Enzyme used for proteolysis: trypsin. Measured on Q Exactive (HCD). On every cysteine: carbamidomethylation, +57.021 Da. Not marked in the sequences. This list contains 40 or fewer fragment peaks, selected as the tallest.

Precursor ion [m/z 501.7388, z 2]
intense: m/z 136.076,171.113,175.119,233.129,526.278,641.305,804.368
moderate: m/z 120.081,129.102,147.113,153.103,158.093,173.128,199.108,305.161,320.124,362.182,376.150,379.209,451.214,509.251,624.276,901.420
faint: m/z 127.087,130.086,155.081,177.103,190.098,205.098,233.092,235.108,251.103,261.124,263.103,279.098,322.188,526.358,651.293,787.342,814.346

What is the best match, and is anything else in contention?
TPYDFGFR
ID confidence: confident

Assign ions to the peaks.
526.278  y4
804.368  y6
641.305  y5
136.076  imm(Y)
233.129  internal PY-CO
171.113  a2
175.119  y1
120.081  imm(F)
379.209  y3
158.093  y1-NH3
199.108  b2
376.150  internal PYD
362.182  y3-NH3
901.420  y7
509.251  y4-NH3
305.161  y2-NH3
451.214  y7++
320.124  internal DFG
279.098  internal YD
177.103  internal FG-CO
261.124  internal PY
205.098  internal FG
251.103  internal YD-CO
322.188  y2
787.342  y6-NH3
235.108  internal DF-CO
263.103  internal DF

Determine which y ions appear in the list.
y1, y2, y3, y4, y5, y6 and y7.

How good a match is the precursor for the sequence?
The calculated value is m/z 501.7376, and the resulting error is +2.4 ppm.

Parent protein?
Uncharacterized protein (TDE_0017, Q73RR8), residues 262 to 269.